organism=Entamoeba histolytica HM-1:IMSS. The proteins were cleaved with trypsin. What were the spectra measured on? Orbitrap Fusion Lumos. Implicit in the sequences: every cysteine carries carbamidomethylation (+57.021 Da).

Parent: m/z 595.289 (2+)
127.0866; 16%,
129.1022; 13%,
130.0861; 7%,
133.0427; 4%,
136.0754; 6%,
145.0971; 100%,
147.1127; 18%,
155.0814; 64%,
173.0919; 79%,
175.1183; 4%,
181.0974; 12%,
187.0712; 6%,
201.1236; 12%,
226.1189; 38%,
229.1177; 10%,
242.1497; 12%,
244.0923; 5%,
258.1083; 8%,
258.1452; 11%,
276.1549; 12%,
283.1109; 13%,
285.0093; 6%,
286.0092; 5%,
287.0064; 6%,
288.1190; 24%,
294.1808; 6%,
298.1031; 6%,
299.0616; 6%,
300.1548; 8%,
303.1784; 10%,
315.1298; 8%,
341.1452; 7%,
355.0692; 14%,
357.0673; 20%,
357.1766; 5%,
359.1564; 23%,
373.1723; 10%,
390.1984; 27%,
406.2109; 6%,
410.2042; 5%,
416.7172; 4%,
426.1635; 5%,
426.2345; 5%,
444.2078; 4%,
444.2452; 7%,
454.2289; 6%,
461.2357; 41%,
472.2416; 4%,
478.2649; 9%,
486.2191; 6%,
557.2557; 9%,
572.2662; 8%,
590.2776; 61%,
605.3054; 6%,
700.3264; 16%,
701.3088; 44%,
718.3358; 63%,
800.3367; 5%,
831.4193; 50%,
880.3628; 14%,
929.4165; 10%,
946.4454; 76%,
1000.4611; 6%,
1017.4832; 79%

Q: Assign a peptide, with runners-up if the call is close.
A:
1. ATADLQEANEK: 99%

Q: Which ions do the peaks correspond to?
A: y1 (147.1127) | y2 (276.1549) | y3 (390.1984) | y4 (461.2357) | y5 (590.2776) | y6 (718.3358) | y7 (831.4193) | y8 (946.4454) | y9 (1017.4832) | b2 (173.0919) | b4 (359.1564) | b5 (472.2416) | y1-18 (129.1022) | y1-17 (130.0861) | y2-18 (258.1452) | y3-17 (373.1723) | y4-17 (444.2078) | y5-18 (572.2662) | y6-18 (700.3264) | y6-17 (701.3088) | y8-17 (929.4165) | y9-17 (1000.4611) | b2-18 (155.0814) | b3-18 (226.1189) | b4-18 (341.1452) | b5-18 (454.2289) | a2 (145.0971) | a5 (444.2452) | internal AD (187.0712) | internal DL-28 (201.1236) | internal DL (229.1177) | internal LQ (242.1497) | internal NE (244.0923) | internal QE (258.1083) | internal TAD (288.1190) | internal ADL (300.1548) | internal EAN (315.1298) | internal DLQ (357.1766) | internal DLQE (486.2191)